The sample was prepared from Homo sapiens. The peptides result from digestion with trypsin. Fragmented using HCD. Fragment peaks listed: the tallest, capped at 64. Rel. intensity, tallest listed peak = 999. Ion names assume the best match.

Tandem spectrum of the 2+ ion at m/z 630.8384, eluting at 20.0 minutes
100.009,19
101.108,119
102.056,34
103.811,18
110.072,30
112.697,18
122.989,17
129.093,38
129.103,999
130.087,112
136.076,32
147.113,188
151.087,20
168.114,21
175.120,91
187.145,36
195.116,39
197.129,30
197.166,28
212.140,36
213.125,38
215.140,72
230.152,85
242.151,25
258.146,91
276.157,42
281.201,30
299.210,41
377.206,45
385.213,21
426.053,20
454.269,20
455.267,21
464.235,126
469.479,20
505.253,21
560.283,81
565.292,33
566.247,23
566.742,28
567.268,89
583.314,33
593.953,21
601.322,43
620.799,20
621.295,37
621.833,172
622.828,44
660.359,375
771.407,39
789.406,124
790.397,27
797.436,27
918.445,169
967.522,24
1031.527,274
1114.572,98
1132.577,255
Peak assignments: 147.113 [y1] | 276.157 [y2] | 377.206 [y3] | 464.235 [y4] | 660.359 [y6] | 789.406 [y7] | 918.445 [y8] | 1031.527 [y9] | 1132.577 [y10] | 230.152 [b2] | 601.322 [b5] | 797.436 [b7] | 1114.572 [b10] | 129.103 [y1-H2O] | 130.087 [y1-NH3] | 258.146 [y2-H2O] | 212.140 [b2-H2O] | 213.125 [b2-NH3] | 454.269 [b4-H2O] | 583.314 [b5-H2O] | 967.522 [b9-H2O] | 101.108 [a1] | 621.833 [prec-H2O++] | 187.145 [internal-TL-CO] | 197.129 [internal-PV] | 215.140 [internal-TL] | 385.213 [internal-PVST] | 102.056 [immonium E]
Interpretation: KTLEEPVSTEK
Probability: 0.99
Other contenders: nothing close
Modified residues: none | Elemental formula: C54H93N13O21 | Cleavages seen: 9 of 10 | Species: Homo sapiens | Measured neutral mass: 1259.662 Da | Order not shown by the fragments: P6-V7